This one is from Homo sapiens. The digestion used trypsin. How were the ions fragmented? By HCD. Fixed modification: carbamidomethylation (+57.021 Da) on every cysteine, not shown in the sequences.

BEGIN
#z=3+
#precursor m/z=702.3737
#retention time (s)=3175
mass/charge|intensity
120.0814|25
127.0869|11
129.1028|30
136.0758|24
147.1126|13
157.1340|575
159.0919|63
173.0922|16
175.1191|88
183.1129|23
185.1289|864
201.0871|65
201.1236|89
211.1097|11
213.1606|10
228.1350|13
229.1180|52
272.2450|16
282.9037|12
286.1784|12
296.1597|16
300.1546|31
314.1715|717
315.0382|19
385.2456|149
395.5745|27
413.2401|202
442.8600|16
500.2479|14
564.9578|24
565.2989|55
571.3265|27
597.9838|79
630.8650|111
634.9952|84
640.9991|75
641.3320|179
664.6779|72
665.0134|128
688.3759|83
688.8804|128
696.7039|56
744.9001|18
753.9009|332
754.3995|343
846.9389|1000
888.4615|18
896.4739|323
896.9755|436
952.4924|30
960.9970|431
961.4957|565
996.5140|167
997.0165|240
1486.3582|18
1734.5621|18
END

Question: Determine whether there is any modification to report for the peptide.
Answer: None to report.

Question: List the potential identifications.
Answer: LAEVWMDSYKKIFYRR (firm)

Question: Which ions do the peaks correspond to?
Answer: {"846.9389": "y12++", "185.1289": "b2", "314.1715": "b3", "157.1340": "a2", "961.4957": "y14++ isotope", "896.9755": "y13++ isotope", "960.9970": "y14++", "754.3995": "y11++ isotope", "753.9009": "y11++", "896.4739": "y13++", "997.0165": "y15++ isotope", "413.2401": "b4", "996.5140": "y15++", "385.2456": "a4", "665.0134": "y15+++ isotope", "688.8804": "y10++ isotope", "630.8650": "y9++", "201.1236": "internal EV-CO", "175.1191": "y1", "688.3759": "y10++", "597.9838": "y13+++", "640.9991": "y14+++", "664.6779": "y15+++", "201.0871": "internal AE", "159.0919": "Imm-W", "696.7039": "precursor-NH3+++", "229.1180": "internal EV", "300.1546": "internal AEV", "120.0814": "Imm-F", "136.0758": "Imm-Y", "744.9001": "y11-H2O++", "173.0922": "internal AE-CO", "296.1597": "b3-H2O", "286.1784": "a3", "211.1097": "internal EV-H2O"}